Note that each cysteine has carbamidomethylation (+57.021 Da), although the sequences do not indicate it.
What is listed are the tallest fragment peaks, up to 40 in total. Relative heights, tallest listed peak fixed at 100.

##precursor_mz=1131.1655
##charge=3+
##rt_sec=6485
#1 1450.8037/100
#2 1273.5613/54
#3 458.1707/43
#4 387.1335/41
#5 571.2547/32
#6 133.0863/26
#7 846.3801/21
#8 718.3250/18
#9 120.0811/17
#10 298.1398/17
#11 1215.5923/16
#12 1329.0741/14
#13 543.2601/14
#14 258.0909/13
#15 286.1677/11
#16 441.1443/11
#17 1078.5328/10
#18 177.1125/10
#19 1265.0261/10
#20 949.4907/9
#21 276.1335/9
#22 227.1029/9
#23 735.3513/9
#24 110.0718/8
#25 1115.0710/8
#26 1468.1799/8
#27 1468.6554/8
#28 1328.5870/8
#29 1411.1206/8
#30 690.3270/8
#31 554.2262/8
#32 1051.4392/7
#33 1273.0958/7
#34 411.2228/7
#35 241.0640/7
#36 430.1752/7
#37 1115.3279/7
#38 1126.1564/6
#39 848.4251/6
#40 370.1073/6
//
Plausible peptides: {"CPEALFQPSFLGMESCGIHETTFNSIMKC": "high, 90%"}
Elemental formula: C146H223N37O46S5
Precursor mass error: -3.1 ppm
Share of listed intensity explained: 57%
Cleavages seen: 7 of 28
Stretches of unproven order: C1-P2, P8-L11, G12-C29
Peak assignments:
110.0718 H immonium
120.0811 F immonium
227.1029 PE internal
258.0909 b(2)
276.1335 FQ internal
298.1398 PEA internal
387.1335 b(3)
411.2228 PEAL internal
430.1752 a(4)
458.1707 b(4)
543.2601 a(5)
571.2547 b(5)
690.3270 a(6)
718.3250 b(6)
846.3801 b(7)
1051.4392 y(18)²⁺
1273.5613 y(22)²⁺
1328.5870 y(23)-H2O²⁺
1329.0741 y(23)-NH3²⁺
1411.1206 y(24)²⁺
1468.6554 b(26)-H2O²⁺

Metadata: The sample was taken from Homo sapiens. Sample conditions: material: cultured cells; method: SILAC triplex (light, medium, heavy), Q Exactive HCD DDA; mixed cell types: embryonic stem cells, embryonic stem cell-derived MSC, bone marrow-derived MSC; extract: chromatin-bound protein fraction; fraction: 2. Dissociation method: HCD.